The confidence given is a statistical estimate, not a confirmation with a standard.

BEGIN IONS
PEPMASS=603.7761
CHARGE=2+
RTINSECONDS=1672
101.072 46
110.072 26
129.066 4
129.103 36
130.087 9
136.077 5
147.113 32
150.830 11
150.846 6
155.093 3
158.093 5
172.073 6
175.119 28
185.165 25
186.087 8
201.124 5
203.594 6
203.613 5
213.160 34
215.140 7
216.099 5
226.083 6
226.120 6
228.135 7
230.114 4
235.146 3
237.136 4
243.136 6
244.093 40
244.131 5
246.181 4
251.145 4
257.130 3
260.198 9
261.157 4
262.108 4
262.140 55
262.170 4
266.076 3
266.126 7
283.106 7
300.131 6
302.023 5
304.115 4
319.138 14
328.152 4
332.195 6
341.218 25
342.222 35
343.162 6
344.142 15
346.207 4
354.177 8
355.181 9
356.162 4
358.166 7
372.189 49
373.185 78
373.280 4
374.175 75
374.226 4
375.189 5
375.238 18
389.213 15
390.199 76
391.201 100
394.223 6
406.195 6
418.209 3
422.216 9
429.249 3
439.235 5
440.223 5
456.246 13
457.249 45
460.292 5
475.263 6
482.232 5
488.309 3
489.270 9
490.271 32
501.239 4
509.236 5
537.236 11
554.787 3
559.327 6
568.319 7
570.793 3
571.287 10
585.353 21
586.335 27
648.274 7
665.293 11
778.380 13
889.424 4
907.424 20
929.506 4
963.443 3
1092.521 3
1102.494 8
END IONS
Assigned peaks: 262.140 y2, 101.072 imm(Q), 129.103 y1-H2O, 147.113 y1, 907.424 y8, 778.380 y7, 537.236 y5, 665.293 y6, 130.087 y1-NH3, 283.106 b3-NH3, 648.274 y6-NH3, 406.195 y4, 300.131 b3, 172.073 b2, 244.131 y2-H2O, 509.236 y9-H2O(2+), 889.424 y8-H2O
Rank 1: NGQEIQMSGS(+27.99)K, 40%
Observed mass: 1205.538 Da

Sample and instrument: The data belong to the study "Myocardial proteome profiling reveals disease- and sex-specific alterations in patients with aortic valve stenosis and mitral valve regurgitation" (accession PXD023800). The sample originates from Homo sapiens. Left ventricular myocardial biopsies from patients with aortic valve stenosis, mitral valve regurgitation and healthy donor hearts were profiled by label-free proteomics to find disease- and sex-specific protein changes. Individual samples were measured on an Orbitrap Fusion, and a pooled reference peptide mix from all groups was measured on a Q Exactive HF-X. Sample details: run type: pooled QC; method: Q Exactive HF-X, label-free data-dependent acquisition, unfractionated. Digested with trypsin. Fragmentation method: HCD.